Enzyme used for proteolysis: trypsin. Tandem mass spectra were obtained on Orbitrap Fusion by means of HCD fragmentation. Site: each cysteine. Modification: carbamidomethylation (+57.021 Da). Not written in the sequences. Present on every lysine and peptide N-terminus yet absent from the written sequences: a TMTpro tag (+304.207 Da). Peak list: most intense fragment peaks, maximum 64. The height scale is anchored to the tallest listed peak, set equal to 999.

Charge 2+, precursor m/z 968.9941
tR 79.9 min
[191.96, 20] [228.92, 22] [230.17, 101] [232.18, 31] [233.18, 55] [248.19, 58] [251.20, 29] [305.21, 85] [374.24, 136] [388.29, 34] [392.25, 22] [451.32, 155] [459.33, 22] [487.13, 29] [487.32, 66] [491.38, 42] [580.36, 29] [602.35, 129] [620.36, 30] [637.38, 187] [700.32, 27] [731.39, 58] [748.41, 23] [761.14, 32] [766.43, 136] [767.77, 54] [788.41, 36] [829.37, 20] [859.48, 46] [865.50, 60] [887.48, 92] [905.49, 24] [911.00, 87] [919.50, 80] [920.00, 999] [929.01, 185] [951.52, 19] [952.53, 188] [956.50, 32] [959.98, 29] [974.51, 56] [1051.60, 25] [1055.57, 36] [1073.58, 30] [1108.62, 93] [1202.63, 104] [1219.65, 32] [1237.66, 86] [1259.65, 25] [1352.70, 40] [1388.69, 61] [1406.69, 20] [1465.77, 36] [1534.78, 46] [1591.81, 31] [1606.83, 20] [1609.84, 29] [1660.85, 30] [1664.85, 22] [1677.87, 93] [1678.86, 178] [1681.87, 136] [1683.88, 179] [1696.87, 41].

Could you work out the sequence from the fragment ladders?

The precursor at m/z 968.9941, charge 2+, has a neutral mass of 1935.974 Da.

With water plus a proton (19.018) as the starting point, the y ladder from the C-terminus reads:
y1 451.32: +432.30 = K(+304.21)
y2 580.36: +129.04 = E
y3 637.38: +57.02 = G
y4 766.43: +129.05 = E
y5 865.50: +99.07 = V
y6 952.53: +87.03 = S
y7 1051.60: +99.07 = V
y8 1108.62: +57.02 = G
y9 1237.66: +129.04 = E
y10 1352.70: +115.04 = D
y11 1465.77: +113.07 = L/I
From the final y ion to the full peptide (MH+): 471.21 = S(+79.97) with the terminal +304.21

b ladder (N-terminus first), start = proton (1.007):
b? 700.32: +699.31 = an unassigned stretch
b? 829.37: +129.05 = E

Match: S(ph)LDEGVSVEGEK, calculated mass 1935.969 Da. The masses do not tell L from I, so that choice is not read from the ladders.

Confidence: confident, 99%
Peak annotations: intact tag at 305.21, y1 at 451.32, b2-H3PO4 at 487.32, y2 at 580.36, b3-H3PO4 at 602.35, y3-NH3 at 620.36, y3 at 637.38, b3 at 700.32, b4-H3PO4 at 731.39, y4-H2O at 748.41, y4 at 766.43, b5-H3PO4 at 788.41, b4 at 829.37, y5 at 865.50, b6-H3PO4 at 887.48, precursor-H3PO4^2 at 920.00, y6 at 952.53, precursor-H2O^2 at 959.98, b7-H3PO4 at 974.51, y7 at 1051.60, b8-H3PO4 at 1073.58, y8 at 1108.62, b9-H3PO4 at 1202.63, y9-H2O at 1219.65, y9 at 1237.66, b10-H3PO4 at 1259.65, y10 at 1352.70, b11-H3PO4 at 1388.69, y11 at 1465.77